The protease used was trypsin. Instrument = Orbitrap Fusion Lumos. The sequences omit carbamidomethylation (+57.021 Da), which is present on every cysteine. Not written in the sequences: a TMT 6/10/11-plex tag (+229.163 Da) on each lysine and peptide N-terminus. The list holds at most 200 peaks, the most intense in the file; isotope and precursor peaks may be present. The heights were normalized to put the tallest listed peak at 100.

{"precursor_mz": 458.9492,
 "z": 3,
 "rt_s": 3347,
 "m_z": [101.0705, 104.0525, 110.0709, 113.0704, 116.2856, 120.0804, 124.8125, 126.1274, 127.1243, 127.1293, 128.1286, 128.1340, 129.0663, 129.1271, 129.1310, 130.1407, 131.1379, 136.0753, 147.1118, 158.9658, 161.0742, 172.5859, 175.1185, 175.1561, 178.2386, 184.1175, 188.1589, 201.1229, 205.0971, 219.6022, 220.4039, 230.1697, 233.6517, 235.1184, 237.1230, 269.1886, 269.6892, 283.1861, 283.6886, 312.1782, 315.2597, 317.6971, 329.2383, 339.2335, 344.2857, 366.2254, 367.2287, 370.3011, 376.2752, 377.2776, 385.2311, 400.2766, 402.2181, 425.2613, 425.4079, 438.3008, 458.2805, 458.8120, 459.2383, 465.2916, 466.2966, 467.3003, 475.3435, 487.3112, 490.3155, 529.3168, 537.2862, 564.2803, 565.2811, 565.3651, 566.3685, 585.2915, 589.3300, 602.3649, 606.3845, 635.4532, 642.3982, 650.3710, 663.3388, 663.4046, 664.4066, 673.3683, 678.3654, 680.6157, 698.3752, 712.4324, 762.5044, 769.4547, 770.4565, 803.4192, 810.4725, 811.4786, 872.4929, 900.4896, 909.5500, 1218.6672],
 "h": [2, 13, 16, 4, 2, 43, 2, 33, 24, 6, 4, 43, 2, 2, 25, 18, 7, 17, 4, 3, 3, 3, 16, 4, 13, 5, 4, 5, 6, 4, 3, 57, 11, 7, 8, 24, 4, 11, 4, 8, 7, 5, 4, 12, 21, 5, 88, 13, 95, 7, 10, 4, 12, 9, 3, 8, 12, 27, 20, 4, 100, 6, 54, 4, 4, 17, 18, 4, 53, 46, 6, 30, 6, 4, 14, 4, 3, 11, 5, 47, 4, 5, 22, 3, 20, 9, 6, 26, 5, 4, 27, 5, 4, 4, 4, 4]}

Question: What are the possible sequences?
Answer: {"HVVFGMVK": 0.99}

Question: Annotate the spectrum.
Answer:
m/z 104.0525: immonium M
m/z 110.0709: immonium H
m/z 120.0804: immonium F
m/z 126.1274: reporter
m/z 127.1243: reporter
m/z 127.1293: reporter
m/z 128.1286: reporter
m/z 128.1340: reporter
m/z 129.1271: reporter
m/z 129.1310: reporter
m/z 130.1407: reporter
m/z 131.1379: reporter
m/z 184.1175: b1++
m/z 205.0971: FG internal
m/z 230.1697: whole tag
m/z 233.6517: b2++
m/z 283.1861: b3++
m/z 283.6886: b3++ isotope
m/z 339.2335: a1
m/z 367.2287: b1
m/z 376.2752: y1
m/z 377.2776: y1 isotope
m/z 385.2311: b5++
m/z 438.3008: a2
m/z 466.2966: b2
m/z 467.3003: b2 isotope
m/z 475.3435: y2
m/z 565.3651: b3
m/z 566.3685: b3 isotope
m/z 606.3845: y3
m/z 663.4046: y4
m/z 664.4066: y4 isotope
m/z 712.4324: b4
m/z 769.4547: b5
m/z 770.4565: b5 isotope
m/z 810.4725: y5
m/z 811.4786: y5 isotope
m/z 900.4896: b6
m/z 909.5500: y6
Probable co-eluting peptide: DGYILCLHR, 3+, precursor 459.25. Ions: y1 175.1185, y2 312.1782, b2 402.2181, y3 425.2613, b3 565.2811, y4 585.2915, b4 678.3654, y5 698.3752